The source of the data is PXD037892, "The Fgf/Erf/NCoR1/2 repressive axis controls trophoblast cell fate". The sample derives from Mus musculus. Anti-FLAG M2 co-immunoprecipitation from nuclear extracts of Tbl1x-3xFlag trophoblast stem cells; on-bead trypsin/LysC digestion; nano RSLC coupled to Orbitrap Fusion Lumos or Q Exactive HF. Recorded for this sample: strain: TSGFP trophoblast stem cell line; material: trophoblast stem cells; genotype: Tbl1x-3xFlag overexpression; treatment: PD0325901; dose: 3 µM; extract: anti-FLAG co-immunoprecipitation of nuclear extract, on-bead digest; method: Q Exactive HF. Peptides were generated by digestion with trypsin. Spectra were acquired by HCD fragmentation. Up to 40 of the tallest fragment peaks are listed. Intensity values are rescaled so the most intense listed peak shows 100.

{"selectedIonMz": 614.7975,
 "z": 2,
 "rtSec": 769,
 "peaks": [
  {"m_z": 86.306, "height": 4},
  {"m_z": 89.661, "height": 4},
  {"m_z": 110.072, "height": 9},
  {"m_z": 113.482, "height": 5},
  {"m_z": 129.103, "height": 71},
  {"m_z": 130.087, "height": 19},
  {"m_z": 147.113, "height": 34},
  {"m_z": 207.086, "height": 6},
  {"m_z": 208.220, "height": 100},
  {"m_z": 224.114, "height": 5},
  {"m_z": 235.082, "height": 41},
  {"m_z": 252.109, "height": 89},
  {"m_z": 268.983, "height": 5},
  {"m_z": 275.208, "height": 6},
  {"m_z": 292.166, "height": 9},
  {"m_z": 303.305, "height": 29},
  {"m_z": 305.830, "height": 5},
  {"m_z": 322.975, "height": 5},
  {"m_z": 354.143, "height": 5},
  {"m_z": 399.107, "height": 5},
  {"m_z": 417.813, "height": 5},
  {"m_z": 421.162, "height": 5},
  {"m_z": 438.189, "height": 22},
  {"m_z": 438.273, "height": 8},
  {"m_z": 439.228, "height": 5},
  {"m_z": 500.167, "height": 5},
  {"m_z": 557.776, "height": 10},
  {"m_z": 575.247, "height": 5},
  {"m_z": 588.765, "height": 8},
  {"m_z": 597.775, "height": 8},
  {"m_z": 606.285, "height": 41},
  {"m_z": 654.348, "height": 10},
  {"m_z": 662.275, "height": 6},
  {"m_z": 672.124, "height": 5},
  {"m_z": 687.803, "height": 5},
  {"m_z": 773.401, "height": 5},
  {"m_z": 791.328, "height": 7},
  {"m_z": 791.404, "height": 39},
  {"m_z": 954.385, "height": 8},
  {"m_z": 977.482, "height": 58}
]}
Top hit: NHWHSEYKK
Estimated confidence: almost certain, 99%
Not ruled out: -
Precursor mass error: +1.6 ppm
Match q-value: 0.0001
Precursor neutral mass: 1227.580 Da
Residues whose order the peaks leave open: none
Fragment ions: H immonium 110.072, y1-H2O 129.103, y1-NH3 130.087, y1 147.113, a2 224.114, b2-NH3 235.082, b2 252.109, y2 275.208, internal-YK 292.166, internal-HSE 354.143, b3-NH3 421.162, b3 438.189, y3 438.273, y8^2+ 557.776, b4 575.247, precursor-NH3^2+ 606.285, y5 654.348, b5 662.275, y6-H2O 773.401, b6 791.328, y6 791.404, b7 954.385, y7 977.482